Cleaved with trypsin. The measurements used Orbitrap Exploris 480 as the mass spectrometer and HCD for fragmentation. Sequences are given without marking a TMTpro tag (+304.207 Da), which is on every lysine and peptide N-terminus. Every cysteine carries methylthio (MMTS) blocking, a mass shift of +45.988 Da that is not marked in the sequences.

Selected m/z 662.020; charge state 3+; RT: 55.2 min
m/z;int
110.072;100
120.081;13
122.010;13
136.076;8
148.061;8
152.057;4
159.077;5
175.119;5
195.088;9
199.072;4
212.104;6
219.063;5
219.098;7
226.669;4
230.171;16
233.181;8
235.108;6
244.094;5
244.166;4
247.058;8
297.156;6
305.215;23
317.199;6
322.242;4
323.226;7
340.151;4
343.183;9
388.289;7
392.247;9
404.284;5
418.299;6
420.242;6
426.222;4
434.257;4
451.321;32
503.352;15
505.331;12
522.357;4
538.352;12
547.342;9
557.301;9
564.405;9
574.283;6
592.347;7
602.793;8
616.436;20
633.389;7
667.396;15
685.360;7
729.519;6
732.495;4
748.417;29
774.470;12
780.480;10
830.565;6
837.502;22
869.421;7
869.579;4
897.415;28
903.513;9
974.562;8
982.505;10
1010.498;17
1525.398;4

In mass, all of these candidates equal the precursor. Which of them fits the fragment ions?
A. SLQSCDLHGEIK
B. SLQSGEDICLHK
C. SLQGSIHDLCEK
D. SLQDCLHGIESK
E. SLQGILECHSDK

Best fit: D

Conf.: 99%
What each peak is: 110.07: immonium H, 195.09: internal-HG, 244.09: internal-QD, 305.22: tag ion, 392.25: b(1), 451.32: y(1), 505.33: b(2), 538.35: y(2), 574.28: b(7)(2+), 602.79: b(8)(2+), 633.39: b(3), 667.40: y(3), 748.42: b(4), 780.48: y(4), 837.50: y(5), 869.42: a(5), 897.42: b(5), 974.56: y(6), 982.51: a(6), 1010.50: b(6)